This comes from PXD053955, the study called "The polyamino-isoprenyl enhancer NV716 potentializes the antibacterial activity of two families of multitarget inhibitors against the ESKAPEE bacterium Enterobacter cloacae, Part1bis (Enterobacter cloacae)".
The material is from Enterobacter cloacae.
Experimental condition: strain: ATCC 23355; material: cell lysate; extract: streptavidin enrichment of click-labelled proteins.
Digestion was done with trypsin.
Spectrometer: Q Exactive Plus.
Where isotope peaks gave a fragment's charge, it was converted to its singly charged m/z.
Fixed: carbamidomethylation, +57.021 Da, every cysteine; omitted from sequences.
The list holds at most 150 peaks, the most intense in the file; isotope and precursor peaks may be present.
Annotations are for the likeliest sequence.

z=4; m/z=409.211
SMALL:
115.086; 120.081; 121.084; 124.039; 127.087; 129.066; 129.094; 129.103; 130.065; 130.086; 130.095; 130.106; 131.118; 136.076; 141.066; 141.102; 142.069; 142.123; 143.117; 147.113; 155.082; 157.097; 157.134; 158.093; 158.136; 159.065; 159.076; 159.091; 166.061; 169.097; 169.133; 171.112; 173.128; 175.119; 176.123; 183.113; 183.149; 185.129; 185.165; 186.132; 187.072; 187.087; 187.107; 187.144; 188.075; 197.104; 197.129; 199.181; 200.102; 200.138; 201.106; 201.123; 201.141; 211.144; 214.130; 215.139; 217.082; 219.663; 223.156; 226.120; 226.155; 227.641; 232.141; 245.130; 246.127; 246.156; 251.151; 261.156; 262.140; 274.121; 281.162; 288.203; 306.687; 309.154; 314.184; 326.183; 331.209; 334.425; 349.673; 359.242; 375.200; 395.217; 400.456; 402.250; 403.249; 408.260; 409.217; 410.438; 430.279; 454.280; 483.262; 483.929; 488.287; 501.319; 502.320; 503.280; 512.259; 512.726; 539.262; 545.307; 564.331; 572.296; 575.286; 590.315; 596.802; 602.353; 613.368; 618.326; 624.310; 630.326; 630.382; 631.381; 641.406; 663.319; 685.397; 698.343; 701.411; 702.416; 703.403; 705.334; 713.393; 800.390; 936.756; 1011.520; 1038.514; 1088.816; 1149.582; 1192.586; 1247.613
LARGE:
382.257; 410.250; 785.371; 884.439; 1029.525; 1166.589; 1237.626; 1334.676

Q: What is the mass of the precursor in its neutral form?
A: 1632.815 Da; that is (m/z − 1.00728) times 4.

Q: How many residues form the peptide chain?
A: A total of 14 residues.

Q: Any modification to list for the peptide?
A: No modification to report.

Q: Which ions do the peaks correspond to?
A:
- y1 +R, 175.119
- y2 +A, 246.156
- y3 +L, 359.242
- y4 +E, 488.287
- y6 +PQ, 713.393
- y8 +CR, 1029.525
- y9 +H, 1166.589
- y10 +A, 1237.626
- y11 +P, 1334.676
- y11^4, 334.425
- y12^3 +I, 483.262
- b2 +GE, 187.072
- y1-NH3, 158.093
- y8-H2O, 1011.520
- y9-NH3^2, 575.286
- a2, 159.076
- y1 13C, 176.123

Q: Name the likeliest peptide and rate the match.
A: GEIPAHCRPQELAR
Confidence in the match: 0.99